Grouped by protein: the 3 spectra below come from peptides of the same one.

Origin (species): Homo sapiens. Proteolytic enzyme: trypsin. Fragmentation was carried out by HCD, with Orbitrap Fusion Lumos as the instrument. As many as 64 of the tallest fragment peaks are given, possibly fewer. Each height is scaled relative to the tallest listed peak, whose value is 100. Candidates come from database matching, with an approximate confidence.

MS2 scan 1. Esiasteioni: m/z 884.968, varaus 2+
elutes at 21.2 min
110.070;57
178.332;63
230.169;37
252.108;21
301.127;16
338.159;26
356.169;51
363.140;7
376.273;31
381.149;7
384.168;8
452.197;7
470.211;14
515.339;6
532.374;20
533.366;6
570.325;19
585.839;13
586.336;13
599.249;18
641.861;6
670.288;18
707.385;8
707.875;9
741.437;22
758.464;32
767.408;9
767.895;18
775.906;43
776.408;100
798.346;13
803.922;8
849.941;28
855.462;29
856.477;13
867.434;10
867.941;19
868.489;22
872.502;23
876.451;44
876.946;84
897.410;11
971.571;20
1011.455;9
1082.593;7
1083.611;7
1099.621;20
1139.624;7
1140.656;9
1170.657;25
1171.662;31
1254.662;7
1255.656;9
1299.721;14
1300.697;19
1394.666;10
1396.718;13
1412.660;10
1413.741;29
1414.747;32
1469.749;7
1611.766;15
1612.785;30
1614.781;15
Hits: {"AFHNEAQVNPERK(+229.16)": 0.99}
Labelled peaks:
110.070;57 [immonium H]
178.332;63 [?]
230.169;37 [tag ion]
252.108;21 [HN internal]
301.127;16 [?]
338.159;26 [b3-H2O]
356.169;51 [b3]
363.140;7 [HNE-H2O internal]
376.273;31 [y1]
381.149;7 [HNE internal]
384.168;8 [?]
452.197;7 [b4-H2O]
470.211;14 [b4]
515.339;6 [y2-NH3]
532.374;20 [y2]
533.366;6 [?]
570.325;19 [?]
585.839;13 [y8++]
586.336;13 [y8++ isotope]
599.249;18 [b5]
641.861;6 [?]
670.288;18 [b6]
707.385;8 [y10++]
707.875;9 [?]
741.437;22 [y4-NH3]
758.464;32 [y4]
767.408;9 [y11-NH3++]
767.895;18 [?]
775.906;43 [y11++]
776.408;100 [?]
798.346;13 [b7]
803.922;8 [?]
849.941;28 [?]
855.462;29 [?]
856.477;13 [?]
867.434;10 [?]
867.941;19 [?]
868.489;22 [?]
872.502;23 [y5]
876.451;44 [precursor-NH3++]
876.946;84 [precursor-NH3++ isotope]
897.410;11 [b8]
971.571;20 [y6]
1011.455;9 [b9]
1082.593;7 [y7-NH3]
1083.611;7 [?]
1099.621;20 [y7]
1139.624;7 [?]
1140.656;9 [?]
1170.657;25 [y8]
1171.662;31 [y8 isotope]
1254.662;7 [?]
1255.656;9 [?]
1299.721;14 [y9]
1300.697;19 [?]
1394.666;10 [?]
1396.718;13 [y10-NH3]
1412.660;10 [?]
1413.741;29 [y10]
1414.747;32 [y10 isotope]
1469.749;7 [?]
1611.766;15 [?]
1612.785;30 [?]
1614.781;15 [?]

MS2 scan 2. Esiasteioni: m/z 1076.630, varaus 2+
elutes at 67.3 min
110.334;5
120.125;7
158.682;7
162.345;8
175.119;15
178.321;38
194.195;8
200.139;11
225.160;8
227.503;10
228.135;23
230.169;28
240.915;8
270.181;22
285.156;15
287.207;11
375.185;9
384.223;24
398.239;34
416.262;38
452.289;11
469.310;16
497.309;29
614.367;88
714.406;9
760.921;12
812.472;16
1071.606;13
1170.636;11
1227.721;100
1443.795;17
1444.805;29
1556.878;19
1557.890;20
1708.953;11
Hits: {"LGVQVVITDPEK(+229.16)LDQIR": 0.99}
Labelled peaks:
110.334;5 [?]
120.125;7 [?]
158.682;7 [?]
162.345;8 [?]
175.119;15 [y1]
178.321;38 [?]
194.195;8 [?]
200.139;11 [VQ-CO internal]
225.160;8 [?]
227.503;10 [?]
228.135;23 [VQ internal]
230.169;28 [tag ion]
240.915;8 [?]
270.181;22 [b3]
285.156;15 [GVQ internal]
287.207;11 [?]
375.185;9 [?]
384.223;24 [GVQV internal]
398.239;34 [b4]
416.262;38 [y3]
452.289;11 [?]
469.310;16 [a5]
497.309;29 [b5]
614.367;88 [y8++]
714.406;9 [?]
760.921;12 [?]
812.472;16 [PEK(+229.16)LD internal]
1071.606;13 [?]
1170.636;11 [?]
1227.721;100 [y8]
1443.795;17 [y10]
1444.805;29 [y10 isotope]
1556.878;19 [y11]
1557.890;20 [y11 isotope]
1708.953;11 [?]

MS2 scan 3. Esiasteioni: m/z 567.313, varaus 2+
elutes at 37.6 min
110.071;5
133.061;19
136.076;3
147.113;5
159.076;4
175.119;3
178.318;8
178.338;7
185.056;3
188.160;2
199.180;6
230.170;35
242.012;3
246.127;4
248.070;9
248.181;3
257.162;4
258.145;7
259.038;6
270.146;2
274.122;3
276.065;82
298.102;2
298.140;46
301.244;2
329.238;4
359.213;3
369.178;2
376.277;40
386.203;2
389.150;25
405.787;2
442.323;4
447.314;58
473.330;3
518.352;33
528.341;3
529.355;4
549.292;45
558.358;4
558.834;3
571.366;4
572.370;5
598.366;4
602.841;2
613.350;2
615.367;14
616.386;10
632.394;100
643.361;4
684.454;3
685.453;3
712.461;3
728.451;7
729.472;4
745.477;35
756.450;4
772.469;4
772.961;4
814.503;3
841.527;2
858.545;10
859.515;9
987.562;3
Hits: {"DC(+57.02)LINAAK(+229.16)": 0.99}
Labelled peaks:
110.071;5 [?]
133.061;19 [?]
136.076;3 [?]
147.113;5 [?]
159.076;4 [?]
175.119;3 [?]
178.318;8 [?]
178.338;7 [?]
185.056;3 [?]
188.160;2 [?]
199.180;6 [?]
230.170;35 [tag ion]
242.012;3 [?]
246.127;4 [C(+57.02)L-CO internal]
248.070;9 [a2]
248.181;3 [?]
257.162;4 [?]
258.145;7 [?]
259.038;6 [?]
270.146;2 [?]
274.122;3 [C(+57.02)L internal]
276.065;82 [b2]
298.102;2 [?]
298.140;46 [?]
301.244;2 [?]
329.238;4 [?]
359.213;3 [?]
369.178;2 [?]
376.277;40 [y1]
386.203;2 [?]
389.150;25 [b3]
405.787;2 [?]
442.323;4 [?]
447.314;58 [y2]
473.330;3 [?]
518.352;33 [y3]
528.341;3 [?]
529.355;4 [?]
549.292;45 [?]
558.358;4 [?]
558.834;3 [?]
571.366;4 [?]
572.370;5 [?]
598.366;4 [?]
602.841;2 [?]
613.350;2 [?]
615.367;14 [y4-NH3]
616.386;10 [?]
632.394;100 [y4]
643.361;4 [?]
684.454;3 [?]
685.453;3 [?]
712.461;3 [?]
728.451;7 [y5-NH3]
729.472;4 [?]
745.477;35 [y5]
756.450;4 [?]
772.469;4 [?]
772.961;4 [?]
814.503;3 [?]
841.527;2 [?]
858.545;10 [?]
859.515;9 [?]
987.562;3 [?]

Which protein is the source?
T-complex protein 1 subunit alpha (TCP1, P17987).

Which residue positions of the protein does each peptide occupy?
DCLINAAK (146-153), LGVQVVITDPEKLDQIR (248-264), AFHNEAQVNPERK (469-481).

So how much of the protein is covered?
38 of 556 residues, which is 7%.